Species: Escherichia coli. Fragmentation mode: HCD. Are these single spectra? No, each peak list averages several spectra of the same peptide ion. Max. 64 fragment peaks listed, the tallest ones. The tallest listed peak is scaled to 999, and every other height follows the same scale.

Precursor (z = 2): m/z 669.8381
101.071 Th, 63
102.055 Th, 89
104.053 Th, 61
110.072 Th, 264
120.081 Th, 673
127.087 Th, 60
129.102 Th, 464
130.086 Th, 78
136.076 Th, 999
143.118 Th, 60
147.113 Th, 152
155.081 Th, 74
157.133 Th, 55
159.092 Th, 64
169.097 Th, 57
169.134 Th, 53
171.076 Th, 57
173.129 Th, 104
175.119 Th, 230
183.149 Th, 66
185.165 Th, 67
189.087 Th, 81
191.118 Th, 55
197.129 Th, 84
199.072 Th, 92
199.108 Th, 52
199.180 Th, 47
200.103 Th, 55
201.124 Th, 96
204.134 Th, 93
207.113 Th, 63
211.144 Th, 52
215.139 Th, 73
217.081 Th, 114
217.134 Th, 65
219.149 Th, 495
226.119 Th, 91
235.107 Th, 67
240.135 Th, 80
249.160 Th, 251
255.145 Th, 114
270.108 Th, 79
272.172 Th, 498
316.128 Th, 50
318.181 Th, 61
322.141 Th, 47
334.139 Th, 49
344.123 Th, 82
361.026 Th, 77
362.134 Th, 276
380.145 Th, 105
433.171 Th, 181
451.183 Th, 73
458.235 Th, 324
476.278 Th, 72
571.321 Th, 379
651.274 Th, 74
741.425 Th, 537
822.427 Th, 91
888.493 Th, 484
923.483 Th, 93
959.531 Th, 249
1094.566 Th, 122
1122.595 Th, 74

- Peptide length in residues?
  Length: 12 residues.

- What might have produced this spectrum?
  ESYAFAVLGEPR
Match probability: 0.99

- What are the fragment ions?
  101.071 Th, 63 none
102.055 Th, 89 a1
104.053 Th, 61 none
110.072 Th, 264 none
120.081 Th, 673 F immonium
127.087 Th, 60 none
129.102 Th, 464 none
130.086 Th, 78 none
136.076 Th, 999 Y immonium
143.118 Th, 60 none
147.113 Th, 152 none
155.081 Th, 74 none
157.133 Th, 55 none
159.092 Th, 64 none
169.097 Th, 57 none
169.134 Th, 53 none
171.076 Th, 57 none
173.129 Th, 104 none
175.119 Th, 230 y1
183.149 Th, 66 none
185.165 Th, 67 none
189.087 Th, 81 a2
191.118 Th, 55 none
197.129 Th, 84 none
199.072 Th, 92 b2-H2O
199.108 Th, 52 none
199.180 Th, 47 none
200.103 Th, 55 none
201.124 Th, 96 none
204.134 Th, 93 none
207.113 Th, 63 YA-CO internal
211.144 Th, 52 none
215.139 Th, 73 none
217.081 Th, 114 b2
217.134 Th, 65 none
219.149 Th, 495 none
226.119 Th, 91 none
235.107 Th, 67 YA internal
240.135 Th, 80 none
249.160 Th, 251 none
255.145 Th, 114 y2-NH3
270.108 Th, 79 none
272.172 Th, 498 y2
316.128 Th, 50 none
318.181 Th, 61 FAV internal
322.141 Th, 47 SYA internal
334.139 Th, 49 none
344.123 Th, 82 none
361.026 Th, 77 none
362.134 Th, 276 b3-H2O
380.145 Th, 105 b3
433.171 Th, 181 b4-H2O
451.183 Th, 73 b4
458.235 Th, 324 y4
476.278 Th, 72 none
571.321 Th, 379 y5
651.274 Th, 74 b6-H2O
741.425 Th, 537 y7
822.427 Th, 91 none
888.493 Th, 484 y8
923.483 Th, 93 none
959.531 Th, 249 y9
1094.566 Th, 122 none
1122.595 Th, 74 y10

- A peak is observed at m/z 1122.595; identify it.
  It is y10 at m/z 1122.595: the last 10 residues (YAFAVLGEPR), charge 1+.

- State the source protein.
  Uncharacterized protein YejA (yejA, P33913), residues 24 to 35.